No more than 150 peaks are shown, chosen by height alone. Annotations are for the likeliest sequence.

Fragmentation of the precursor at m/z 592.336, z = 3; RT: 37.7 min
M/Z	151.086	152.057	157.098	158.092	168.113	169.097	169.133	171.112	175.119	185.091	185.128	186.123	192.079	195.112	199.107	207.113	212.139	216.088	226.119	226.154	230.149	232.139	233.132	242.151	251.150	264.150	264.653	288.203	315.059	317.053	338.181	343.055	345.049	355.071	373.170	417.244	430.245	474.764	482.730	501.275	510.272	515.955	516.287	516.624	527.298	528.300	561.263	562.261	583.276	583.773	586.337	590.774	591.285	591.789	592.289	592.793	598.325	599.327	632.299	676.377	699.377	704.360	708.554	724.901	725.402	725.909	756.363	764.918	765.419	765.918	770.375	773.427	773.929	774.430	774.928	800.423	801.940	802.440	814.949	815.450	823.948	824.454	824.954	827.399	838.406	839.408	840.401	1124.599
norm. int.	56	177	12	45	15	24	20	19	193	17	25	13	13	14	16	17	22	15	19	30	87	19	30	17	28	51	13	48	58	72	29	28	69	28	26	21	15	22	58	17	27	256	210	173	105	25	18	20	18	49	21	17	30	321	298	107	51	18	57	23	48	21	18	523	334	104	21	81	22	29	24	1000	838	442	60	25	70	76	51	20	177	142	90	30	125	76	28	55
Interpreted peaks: 157.10 internal-PS-CO, 158.09 y1-NH3, 169.10 internal-PA, 171.11 internal-TP-CO, 175.12 y1, 185.09 internal-PS, 195.11 internal-PP, 199.11 internal-TP, 207.11 y4-NH3 2+, 212.14 b2-H2O, 226.12 internal-PQ, 230.15 b2, 264.15 y5 2+, 264.65 y5 2+ 13C, 430.25 y4, 510.27 y5-NH3, 515.96 y15 3+, 516.29 y15 3+ 13C, 516.62 y15 3+ 13C2, 527.30 y5, 528.30 y5 13C, 586.34 prec-H2O 3+, 598.33 y6, 599.33 y6 13C, 676.38 y13 2+, 699.38 y7, 724.90 y14 2+, 725.40 y14 2+ 13C, 725.91 y14 2+ 13C2, 764.92 y15-NH3 2+, 765.42 y15-NH3 2+ 13C, 765.92 y15-NH3 2+ 13C2, 773.43 y15 2+, 773.93 y15 2+ 13C, 774.43 y15 2+ 13C2, 774.93 y15 2+ 13C3, 800.42 y8, 814.95 y16-H2O 2+, 815.45 y16-H2O 2+ 13C, 823.95 y16 2+, 824.45 y16 2+ 13C, 824.95 y16 2+ 13C2, 1124.60 y11
Call: KTPPARPQVTTAPSPAR (99%)
Modified residues: none
Calculated mass: 1773.9850 Da
Matched intensity: 70%
Bond coverage: 11 of 16
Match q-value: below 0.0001
Protein match: Uncharacterized protein (SPO1978, Q5LRZ2)
Position in protein: 353-369
Species: Ruegeria pomeroyi
Stretches of unproven order: A5-R6, P7-V9, S14-A16

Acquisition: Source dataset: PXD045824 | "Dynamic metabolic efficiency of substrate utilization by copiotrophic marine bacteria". The study covers Alteromonas macleodii and Ruegeria pomeroyi DSS-3. Recorded for this sample: strain: DSS-3; material: cells; medium: glucose + acetate. The enzyme used for digestion was trypsin. Recorded on Orbitrap Fusion.